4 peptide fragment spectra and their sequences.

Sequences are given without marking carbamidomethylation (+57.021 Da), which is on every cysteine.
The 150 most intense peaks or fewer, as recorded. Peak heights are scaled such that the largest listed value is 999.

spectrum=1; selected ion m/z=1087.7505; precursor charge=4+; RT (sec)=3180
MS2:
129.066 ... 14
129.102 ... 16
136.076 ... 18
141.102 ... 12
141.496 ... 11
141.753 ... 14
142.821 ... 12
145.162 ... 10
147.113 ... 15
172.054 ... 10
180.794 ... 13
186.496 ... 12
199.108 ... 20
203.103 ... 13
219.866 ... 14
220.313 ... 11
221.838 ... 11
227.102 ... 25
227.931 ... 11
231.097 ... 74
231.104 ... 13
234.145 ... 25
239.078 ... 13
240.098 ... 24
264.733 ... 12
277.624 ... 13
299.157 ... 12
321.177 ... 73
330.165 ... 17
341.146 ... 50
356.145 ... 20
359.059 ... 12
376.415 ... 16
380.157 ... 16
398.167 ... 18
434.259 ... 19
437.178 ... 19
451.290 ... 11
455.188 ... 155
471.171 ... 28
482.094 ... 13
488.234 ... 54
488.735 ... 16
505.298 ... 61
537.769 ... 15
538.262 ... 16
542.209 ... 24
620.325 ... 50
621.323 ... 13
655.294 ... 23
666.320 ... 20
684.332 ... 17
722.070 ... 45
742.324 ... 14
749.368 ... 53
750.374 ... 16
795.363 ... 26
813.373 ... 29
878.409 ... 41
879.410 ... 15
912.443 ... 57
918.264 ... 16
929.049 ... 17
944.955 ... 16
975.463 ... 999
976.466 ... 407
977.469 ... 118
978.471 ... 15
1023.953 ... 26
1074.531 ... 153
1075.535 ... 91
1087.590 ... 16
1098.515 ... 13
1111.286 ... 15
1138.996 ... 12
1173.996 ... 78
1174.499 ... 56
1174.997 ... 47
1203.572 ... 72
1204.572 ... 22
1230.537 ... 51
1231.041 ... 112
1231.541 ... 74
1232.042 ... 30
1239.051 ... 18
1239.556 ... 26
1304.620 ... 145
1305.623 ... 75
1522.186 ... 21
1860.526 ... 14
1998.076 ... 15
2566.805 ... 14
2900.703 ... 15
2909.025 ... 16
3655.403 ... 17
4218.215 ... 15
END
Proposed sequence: [Carbamyl]-EQRYRLNTNQGEYEREDNYGEDIKTEVPEEDALSSK (90%)
Chemical formula: C181H279N53O72 | Mass error: -1.6 ppm | Organism: Homo sapiens | Residues the ladder does not order: E1-K24
Labelled peaks:
147.113 y1+
234.145 y2+
321.177 y3+
434.259 y4+
505.298 y5+
620.325 y6+
749.368 y7+
878.409 y8+
975.463 y9+
488.234 y9++
1074.531 y10+
537.769 y10++
1203.572 y11+
1304.620 y12+
129.102 y1-H2O+
199.108 internal PE-CO
203.103 internal TE-CO
227.102 internal PE
231.097 internal TE
330.165 internal TEV
356.145 internal PEE
471.171 internal PEED
542.209 internal PEEDA
655.294 internal PEEDAL
136.076 imm. Y
488.735 y9++ 13C
621.323 y6+ 13C
750.374 y7+ 13C
879.410 y8+ 13C
976.466 y9+ 13C
977.469 y9+ 13C2
978.471 y9+ 13C3
1075.535 y10+ 13C
1204.572 y11+ 13C
1305.623 y12+ 13C

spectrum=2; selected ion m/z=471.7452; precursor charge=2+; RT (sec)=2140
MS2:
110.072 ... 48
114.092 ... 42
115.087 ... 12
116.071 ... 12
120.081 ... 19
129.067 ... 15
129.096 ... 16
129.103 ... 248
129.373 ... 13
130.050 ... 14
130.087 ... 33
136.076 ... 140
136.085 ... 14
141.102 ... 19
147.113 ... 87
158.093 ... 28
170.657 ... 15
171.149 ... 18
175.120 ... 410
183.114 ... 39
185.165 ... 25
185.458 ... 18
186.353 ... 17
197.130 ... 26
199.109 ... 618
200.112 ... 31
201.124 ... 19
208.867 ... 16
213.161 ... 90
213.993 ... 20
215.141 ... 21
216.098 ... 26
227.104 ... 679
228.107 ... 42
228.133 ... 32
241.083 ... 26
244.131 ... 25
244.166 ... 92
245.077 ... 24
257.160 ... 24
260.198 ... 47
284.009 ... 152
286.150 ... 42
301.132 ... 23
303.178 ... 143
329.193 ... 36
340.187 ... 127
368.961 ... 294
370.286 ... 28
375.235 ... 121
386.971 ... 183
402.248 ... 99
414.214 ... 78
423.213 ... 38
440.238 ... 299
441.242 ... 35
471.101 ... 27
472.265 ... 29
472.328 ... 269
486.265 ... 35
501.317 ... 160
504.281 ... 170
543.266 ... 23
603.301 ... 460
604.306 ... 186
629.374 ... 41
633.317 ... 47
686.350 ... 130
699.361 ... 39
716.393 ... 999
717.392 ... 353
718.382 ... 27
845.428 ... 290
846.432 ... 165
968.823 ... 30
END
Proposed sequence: PELYHQR (99%)
Chemical formula: C42H63N13O12 | Mass error: +4.2 ppm | Organism: Homo sapiens | Residues the ladder does not order: none
Labelled peaks:
175.120 y1+
303.178 y2+
440.238 y3+
603.301 y4+
845.428 y6+
423.213 y6++
227.104 b2+
340.187 b3+
158.093 y1-NH3+
286.150 y2-NH3+
699.361 y5-NH3+
414.214 y6-H2O++
199.109 a2+
301.132 internal YH
110.072 imm. H
136.076 imm. Y
200.112 a2+ 13C
228.107 b2+ 13C
441.242 y3+ 13C
604.306 y4+ 13C
846.432 y6+ 13C

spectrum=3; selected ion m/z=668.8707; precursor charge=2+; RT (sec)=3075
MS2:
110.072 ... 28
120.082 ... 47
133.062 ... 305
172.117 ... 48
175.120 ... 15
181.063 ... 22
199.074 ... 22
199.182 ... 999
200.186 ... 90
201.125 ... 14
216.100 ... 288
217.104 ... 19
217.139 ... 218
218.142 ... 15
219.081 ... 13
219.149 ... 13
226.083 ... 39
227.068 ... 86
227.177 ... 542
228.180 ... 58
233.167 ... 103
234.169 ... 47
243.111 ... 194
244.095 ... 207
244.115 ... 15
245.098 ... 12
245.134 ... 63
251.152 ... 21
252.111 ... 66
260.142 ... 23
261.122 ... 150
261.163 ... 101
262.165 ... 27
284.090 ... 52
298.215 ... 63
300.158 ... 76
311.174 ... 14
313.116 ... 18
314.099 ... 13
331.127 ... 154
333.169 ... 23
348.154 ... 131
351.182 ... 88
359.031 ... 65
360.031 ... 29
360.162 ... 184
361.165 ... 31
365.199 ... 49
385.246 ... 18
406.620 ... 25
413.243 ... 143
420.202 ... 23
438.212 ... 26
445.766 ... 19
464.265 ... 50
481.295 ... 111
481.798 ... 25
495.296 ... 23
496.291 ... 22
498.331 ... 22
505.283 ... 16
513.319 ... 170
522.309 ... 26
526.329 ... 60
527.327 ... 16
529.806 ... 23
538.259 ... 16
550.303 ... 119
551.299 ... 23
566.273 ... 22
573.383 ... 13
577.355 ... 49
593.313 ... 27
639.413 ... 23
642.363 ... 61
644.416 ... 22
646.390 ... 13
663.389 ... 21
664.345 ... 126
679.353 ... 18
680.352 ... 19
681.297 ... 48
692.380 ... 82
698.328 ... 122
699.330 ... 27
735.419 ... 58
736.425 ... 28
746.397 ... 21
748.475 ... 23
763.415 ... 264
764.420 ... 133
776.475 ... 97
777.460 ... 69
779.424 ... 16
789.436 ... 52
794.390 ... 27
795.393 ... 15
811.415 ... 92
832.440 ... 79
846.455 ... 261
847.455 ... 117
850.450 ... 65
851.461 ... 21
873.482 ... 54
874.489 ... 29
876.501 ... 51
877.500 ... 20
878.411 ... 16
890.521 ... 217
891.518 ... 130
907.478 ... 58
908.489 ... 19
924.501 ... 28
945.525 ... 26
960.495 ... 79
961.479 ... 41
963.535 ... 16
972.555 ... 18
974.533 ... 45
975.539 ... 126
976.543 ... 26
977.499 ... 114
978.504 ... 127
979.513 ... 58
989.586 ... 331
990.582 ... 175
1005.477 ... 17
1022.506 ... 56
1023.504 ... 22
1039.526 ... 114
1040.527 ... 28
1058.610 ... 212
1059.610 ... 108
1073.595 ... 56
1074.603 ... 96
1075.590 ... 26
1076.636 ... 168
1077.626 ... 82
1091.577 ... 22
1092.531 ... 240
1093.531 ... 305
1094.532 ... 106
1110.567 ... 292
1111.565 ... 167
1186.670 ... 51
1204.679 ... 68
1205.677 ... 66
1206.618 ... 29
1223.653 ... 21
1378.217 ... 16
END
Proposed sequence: LLADLLHNVSQN (99%)
Chemical formula: C58H97N17O19 | Mass error: +9.1 ppm | Organism: Homo sapiens | Residues the ladder does not order: none
Labelled peaks:
133.062 y1+
261.122 y2+
348.154 y3+
698.328 y6+
811.415 y7+
924.501 y8+
1039.526 y9+
1110.567 y10+
1223.653 y11+
227.177 b2+
298.215 b3+
413.243 b4+
526.329 b5+
639.413 b6+
776.475 b7+
890.521 b8+
445.766 b8++
989.586 b9+
495.296 b9++
1204.679 b11+
243.111 y2-H2O+
244.095 y2-NH3+
331.127 y3-NH3+
681.297 y6-NH3+
794.390 y7-NH3+
907.478 y8-NH3+
1022.506 y9-NH3+
1093.531 y10-NH3+
1206.618 y11-NH3+
972.555 b9-NH3+
1058.610 b10-H2O+
529.806 b10-H2O++
1186.670 b11-H2O+
199.182 a2+
385.246 a4+
498.331 a5+
748.475 a7+
216.100 internal SQ
251.152 internal LH
252.111 internal HN
300.158 internal LAD
351.182 internal HNV
365.199 internal LHN
438.212 internal HNVS
464.265 internal LHNV
110.072 imm. H
200.186 a2+ 13C
217.104 internal SQ 13C
228.180 b2+ 13C
244.115 y2-H2O+ 13C
245.098 y2-NH3+ 13C
527.327 b5+ 13C
699.330 y6+ 13C
795.393 y7-NH3+ 13C
891.518 b8+ 13C
908.489 y8-NH3+ 13C
990.582 b9+ 13C
1023.504 y9-NH3+ 13C
1040.527 y9+ 13C
1059.610 b10-H2O+ 13C
1094.532 y10-NH3+ 13C
1111.565 y10+ 13C
1205.677 b11+ 13C

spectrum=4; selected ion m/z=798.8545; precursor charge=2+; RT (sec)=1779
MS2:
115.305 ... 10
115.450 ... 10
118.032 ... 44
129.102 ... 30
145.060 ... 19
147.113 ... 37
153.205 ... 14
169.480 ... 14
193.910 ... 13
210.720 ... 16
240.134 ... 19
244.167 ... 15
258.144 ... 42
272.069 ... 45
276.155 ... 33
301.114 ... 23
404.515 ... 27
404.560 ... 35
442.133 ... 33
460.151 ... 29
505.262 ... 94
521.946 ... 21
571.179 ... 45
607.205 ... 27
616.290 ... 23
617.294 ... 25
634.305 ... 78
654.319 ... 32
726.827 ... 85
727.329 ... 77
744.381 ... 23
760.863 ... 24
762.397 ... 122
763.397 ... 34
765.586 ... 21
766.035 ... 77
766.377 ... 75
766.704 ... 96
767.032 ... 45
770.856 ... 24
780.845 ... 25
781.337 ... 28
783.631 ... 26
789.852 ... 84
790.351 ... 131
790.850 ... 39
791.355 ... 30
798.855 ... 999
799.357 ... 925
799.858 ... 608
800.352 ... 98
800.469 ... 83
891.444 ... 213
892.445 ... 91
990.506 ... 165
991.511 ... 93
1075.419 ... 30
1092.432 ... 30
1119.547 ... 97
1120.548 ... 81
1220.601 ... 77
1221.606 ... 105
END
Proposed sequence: [Acetyl]-SCSTEVEKETQEK (99%)
Chemical formula: C63H105N17O29S | Mass error: -2.5 ppm | Organism: Homo sapiens | Residues the ladder does not order: S1-C2, T10-Q11
Labelled peaks:
147.113 y1+
276.155 y2+
505.262 y4+
634.305 y5+
762.397 y6+
891.444 y7+
990.506 y8+
1119.547 y9+
1220.601 y10+
654.319 y11++
607.205 b5+
129.102 y1-H2O+
258.144 y2-H2O+
616.290 y5-H2O+
744.381 y6-H2O+
272.069 b2-H2O+
460.151 b4-H2O+
1075.419 b9-NH3+
789.852 prec-H2O++
790.351 prec-NH3++
798.855 prec++
763.397 y6+ 13C
790.850 prec-NH3++ 13C
791.355 prec-NH3++ 13C2
799.357 prec++ 13C
799.858 prec++ 13C2
892.445 y7+ 13C
991.511 y8+ 13C
1120.548 y9+ 13C
1221.606 y10+ 13C

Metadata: The sample was sourced from Homo sapiens. Fragmentation technique: HCD.